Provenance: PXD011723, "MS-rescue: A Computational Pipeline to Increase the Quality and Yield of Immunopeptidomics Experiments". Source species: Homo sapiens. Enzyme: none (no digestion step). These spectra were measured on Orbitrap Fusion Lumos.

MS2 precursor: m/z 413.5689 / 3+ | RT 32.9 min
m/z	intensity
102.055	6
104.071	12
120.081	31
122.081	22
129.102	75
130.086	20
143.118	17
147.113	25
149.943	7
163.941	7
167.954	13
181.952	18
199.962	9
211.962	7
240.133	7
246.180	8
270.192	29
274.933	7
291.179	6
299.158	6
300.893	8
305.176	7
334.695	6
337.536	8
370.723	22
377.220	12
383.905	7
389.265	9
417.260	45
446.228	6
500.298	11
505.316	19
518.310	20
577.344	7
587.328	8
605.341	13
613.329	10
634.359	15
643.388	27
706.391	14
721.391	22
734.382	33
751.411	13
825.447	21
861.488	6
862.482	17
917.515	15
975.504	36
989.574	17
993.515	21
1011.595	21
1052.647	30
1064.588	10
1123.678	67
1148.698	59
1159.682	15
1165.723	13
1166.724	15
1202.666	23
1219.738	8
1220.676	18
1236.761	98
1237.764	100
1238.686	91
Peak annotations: [(147.113, "y1"), (246.180, "y2"), (377.220, "y3"), (505.316, "y4"), (634.359, "y5"), (721.391, "y6"), (270.192, "b2"), (417.260, "b3"), (518.310, "b4"), (605.341, "b5"), (734.382, "b6"), (862.482, "b7"), (993.515, "b8"), (129.102, "y1-H2O"), (130.086, "y1-NH3"), (1064.588, "y9-H2O"), (500.298, "b4-H2O"), (587.328, "b5-H2O"), (975.504, "b8-H2O"), (389.265, "a3"), (577.344, "a5"), (706.391, "a6"), (1238.686, "precursor"), (102.055, "immonium E"), (120.081, "immonium F")]
Suggested sequence: RLFTSEKMVK
P(correct): 0.99
Mods: none; Backbone bonds with an ion: 8 of 9; Protein: Abnormal spindle-like microcephaly-associated protein (ASPM, Q8IZT6); Order not shown by the fragments: R1-L2